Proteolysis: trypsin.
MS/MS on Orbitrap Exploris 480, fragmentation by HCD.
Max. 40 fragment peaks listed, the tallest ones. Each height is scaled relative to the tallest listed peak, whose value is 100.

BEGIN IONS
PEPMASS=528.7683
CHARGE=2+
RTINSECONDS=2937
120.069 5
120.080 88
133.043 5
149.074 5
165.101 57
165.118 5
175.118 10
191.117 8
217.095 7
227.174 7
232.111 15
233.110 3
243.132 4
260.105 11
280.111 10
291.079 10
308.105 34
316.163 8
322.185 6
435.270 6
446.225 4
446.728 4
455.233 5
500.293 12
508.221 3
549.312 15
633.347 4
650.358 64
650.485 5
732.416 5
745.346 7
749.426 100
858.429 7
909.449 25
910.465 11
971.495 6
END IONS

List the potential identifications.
{"FC(cam)VTNIFR": "firm"}

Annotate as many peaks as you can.
y(6) = 749.426, immonium F = 120.080, y(5) = 650.358, b(2) = 308.105, y(7) = 909.449, internal-C(cam)V-CO = 232.111, y(4) = 549.312, internal-C(cam)V = 260.105, a(2) = 280.111, y(1) = 175.118, y(2) = 322.185, y(3) = 435.270, immonium C(cam) = 133.043, y(7)^2 = 455.233, y(7)-H2O^2+i = 446.728, y(7)-H2O^2 = 446.225, b(4) = 508.221

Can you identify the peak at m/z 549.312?
That's y(4) at m/z 549.312, in other words the last 4 residues (NIFR), charge 1+.

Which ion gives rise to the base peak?
The peak at m/z 749.426 is the ion y(6), which here means the last 6 residues (VTNIFR), charge 1+.

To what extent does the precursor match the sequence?
Calculated m/z: 528.7684; error: -0.2 ppm.